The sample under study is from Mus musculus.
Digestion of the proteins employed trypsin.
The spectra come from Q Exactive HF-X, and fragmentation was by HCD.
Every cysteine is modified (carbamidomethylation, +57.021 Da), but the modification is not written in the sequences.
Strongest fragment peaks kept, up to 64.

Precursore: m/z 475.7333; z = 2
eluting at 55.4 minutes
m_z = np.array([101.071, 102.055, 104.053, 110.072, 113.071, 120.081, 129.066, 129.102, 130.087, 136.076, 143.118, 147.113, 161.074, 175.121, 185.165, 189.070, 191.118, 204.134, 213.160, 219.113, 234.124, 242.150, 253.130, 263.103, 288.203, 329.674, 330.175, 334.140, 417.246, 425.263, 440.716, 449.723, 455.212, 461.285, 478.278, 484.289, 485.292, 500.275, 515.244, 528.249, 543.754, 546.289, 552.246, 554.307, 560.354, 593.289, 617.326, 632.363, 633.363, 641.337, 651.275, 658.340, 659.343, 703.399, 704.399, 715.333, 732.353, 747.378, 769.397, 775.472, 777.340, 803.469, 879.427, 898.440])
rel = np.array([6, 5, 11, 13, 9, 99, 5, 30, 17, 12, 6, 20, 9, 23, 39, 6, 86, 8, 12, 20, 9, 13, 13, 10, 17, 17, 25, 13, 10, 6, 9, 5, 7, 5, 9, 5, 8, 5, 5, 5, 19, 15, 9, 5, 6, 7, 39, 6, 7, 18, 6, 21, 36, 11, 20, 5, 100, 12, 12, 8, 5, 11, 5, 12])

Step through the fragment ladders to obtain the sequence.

The precursor, m/z 475.7333 with charge state 2+, has neutral mass 949.452 Da.

y ions: C-terminus first, starting mass water plus a proton (19.018):
y1 175.121: +156.103 = R
y2 288.203: +113.082 = L/I
y3 417.246: +129.043 = E
y4 546.289: +129.043 = E
y5 617.326: +71.037 = A
y6 732.353: +115.027 = D
y7 879.427: +147.074 = F
Subtracting the last y ion from MH+: 71.03 = A

We read the b series from the N-terminus, starting from a proton (1.007):
b2 219.113: +218.106 = a gap consistent with A + F
b3 334.140: +115.027 = D

The matching peptide is AFDAEELR; 949.451 Da is its calculated mass. Caveat: nothing in these steps tells L from I.

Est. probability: 0.99
Ion assignments: 175.121 is y1, 288.203 is y2, 417.246 is y3, 546.289 is y4, 617.326 is y5, 732.353 is y6, 879.427 is y7, 219.113 is b2, 334.140 is b3, 715.333 is y6-17, 191.118 is a2, 263.103 is internal FD, 102.055 is immonium E, 120.081 is immonium F